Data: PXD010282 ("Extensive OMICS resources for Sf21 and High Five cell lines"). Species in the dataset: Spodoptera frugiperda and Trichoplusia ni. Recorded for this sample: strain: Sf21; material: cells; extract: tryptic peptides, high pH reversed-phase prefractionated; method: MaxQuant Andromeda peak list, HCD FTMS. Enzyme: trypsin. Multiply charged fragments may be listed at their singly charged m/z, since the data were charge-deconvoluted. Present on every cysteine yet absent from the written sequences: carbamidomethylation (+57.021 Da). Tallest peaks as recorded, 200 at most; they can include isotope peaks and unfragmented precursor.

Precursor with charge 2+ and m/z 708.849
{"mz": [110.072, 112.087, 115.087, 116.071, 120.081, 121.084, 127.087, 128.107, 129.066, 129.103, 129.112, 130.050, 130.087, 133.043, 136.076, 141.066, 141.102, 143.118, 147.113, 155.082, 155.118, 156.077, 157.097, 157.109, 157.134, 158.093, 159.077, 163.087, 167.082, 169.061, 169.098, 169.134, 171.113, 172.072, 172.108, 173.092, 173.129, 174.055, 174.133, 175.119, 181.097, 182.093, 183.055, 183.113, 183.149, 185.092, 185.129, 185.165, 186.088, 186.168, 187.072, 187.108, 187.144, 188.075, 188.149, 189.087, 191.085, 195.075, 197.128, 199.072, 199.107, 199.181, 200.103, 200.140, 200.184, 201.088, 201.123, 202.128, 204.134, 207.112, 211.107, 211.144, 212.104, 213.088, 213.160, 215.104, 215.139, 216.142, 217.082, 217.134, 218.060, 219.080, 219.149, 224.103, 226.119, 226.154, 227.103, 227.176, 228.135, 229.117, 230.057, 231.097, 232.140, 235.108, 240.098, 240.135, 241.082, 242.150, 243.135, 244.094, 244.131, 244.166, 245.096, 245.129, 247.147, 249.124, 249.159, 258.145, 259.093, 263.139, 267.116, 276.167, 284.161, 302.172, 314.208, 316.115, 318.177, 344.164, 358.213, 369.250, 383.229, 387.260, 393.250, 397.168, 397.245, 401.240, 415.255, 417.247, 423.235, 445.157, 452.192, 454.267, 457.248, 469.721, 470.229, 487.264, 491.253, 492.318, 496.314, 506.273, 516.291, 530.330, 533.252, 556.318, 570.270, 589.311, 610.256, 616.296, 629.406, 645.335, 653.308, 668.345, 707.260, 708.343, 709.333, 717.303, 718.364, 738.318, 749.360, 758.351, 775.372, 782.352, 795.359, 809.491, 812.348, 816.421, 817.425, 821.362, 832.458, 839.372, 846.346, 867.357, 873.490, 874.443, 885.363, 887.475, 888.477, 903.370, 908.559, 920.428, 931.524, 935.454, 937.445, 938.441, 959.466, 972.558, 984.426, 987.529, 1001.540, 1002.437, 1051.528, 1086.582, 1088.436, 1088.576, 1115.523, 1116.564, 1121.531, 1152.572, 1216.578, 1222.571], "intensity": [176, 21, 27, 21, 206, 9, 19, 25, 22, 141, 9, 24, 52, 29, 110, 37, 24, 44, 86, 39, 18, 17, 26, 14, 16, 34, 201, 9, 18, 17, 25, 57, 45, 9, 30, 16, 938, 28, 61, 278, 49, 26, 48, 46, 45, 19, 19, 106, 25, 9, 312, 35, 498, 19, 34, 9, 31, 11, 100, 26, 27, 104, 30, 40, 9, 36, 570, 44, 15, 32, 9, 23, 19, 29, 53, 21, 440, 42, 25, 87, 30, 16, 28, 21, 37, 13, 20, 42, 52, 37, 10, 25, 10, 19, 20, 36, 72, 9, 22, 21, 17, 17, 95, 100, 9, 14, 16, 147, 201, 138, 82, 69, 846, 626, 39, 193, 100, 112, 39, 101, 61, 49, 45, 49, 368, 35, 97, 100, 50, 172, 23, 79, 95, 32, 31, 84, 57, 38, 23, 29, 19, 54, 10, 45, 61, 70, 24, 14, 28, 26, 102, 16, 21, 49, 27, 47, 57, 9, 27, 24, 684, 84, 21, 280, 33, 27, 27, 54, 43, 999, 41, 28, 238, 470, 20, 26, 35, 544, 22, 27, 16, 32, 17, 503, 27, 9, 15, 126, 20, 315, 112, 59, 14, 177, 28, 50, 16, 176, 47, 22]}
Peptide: SITLVGEM[+15.9949]M[+15.9949]FTR
Confidence: firm
Bonds covered: 10 of 11 | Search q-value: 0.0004 | Stretches of unproven order: S1-I2
Peak assignments:
m/z 839.372: y7-CH4SO
m/z 173.129: a2
m/z 284.161: b3-H2O
m/z 302.172: b3
m/z 201.123: b2
m/z 903.370: y7
m/z 938.441: y8-CH4SO
m/z 397.245: b4-H2O
m/z 1002.437: y8
m/z 175.119: y1
m/z 120.081: immonium F
m/z 1152.572: y10-CH4SO
m/z 1051.528: y9-CH4SO
m/z 653.308: y5-CH4SO
m/z 415.255: b4
m/z 782.352: y6-CH4SO
m/z 276.167: y2
m/z 174.133: a2 13C
m/z 570.270: y4
m/z 423.235: y3
m/z 387.260: a4
m/z 1216.578: y10
m/z 717.303: y5
m/z 183.113: b2-H2O
m/z 202.128: b2 13C
m/z 846.346: y6
m/z 314.208: int(TLV)
m/z 158.093: y1-NH3
m/z 506.273: y4-CH4SO
m/z 1115.523: y9
m/z 452.192: y7^2
m/z 496.314: b5-H2O
m/z 112.087: immonium R-NH3
m/z 885.363: y7-H2O
m/z 984.426: y8-H2O
m/z 157.109: y1-H2O
m/z 129.112: immonium R
m/z 121.084: immonium F 13C